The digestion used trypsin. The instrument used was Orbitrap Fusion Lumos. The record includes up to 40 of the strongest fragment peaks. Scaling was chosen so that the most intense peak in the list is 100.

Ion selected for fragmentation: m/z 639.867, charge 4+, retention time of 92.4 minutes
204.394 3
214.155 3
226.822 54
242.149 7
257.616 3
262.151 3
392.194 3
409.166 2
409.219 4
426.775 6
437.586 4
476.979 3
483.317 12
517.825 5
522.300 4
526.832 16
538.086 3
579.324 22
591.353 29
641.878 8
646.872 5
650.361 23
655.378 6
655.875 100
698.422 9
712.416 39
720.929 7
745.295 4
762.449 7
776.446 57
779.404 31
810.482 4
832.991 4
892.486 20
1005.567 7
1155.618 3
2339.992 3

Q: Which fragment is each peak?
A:
262.151,y2 +SR
409.219,y3 +F
522.300,y4 +L
579.324,y5 +G
650.361,y6 +A
779.404,y7 +E
892.486,y8 +L
1005.567,y9 +I
426.775,b2(2+) +(tmtpro)-K(tmtpro)D
483.317,b3(2+) +L
526.832,b4(2+) +S
591.353,b5(2+) +E
655.875,b6(2+) +E
712.416,b7(2+) +L
776.446,b8(2+) +Q
832.991,b9(2+) +I
392.194,y3-17
517.825,b4-18(2+)
646.872,b6-18(2+)
214.155,int. LQ-28
242.149,int. LQ

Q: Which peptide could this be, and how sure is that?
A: (tmtpro)-K(tmtpro)DLSEELQILEAGLFSR
Certainty: confident
Other contenders: none found

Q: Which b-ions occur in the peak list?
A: b2, b3, b4, b5, b6, b7, b8 and b9.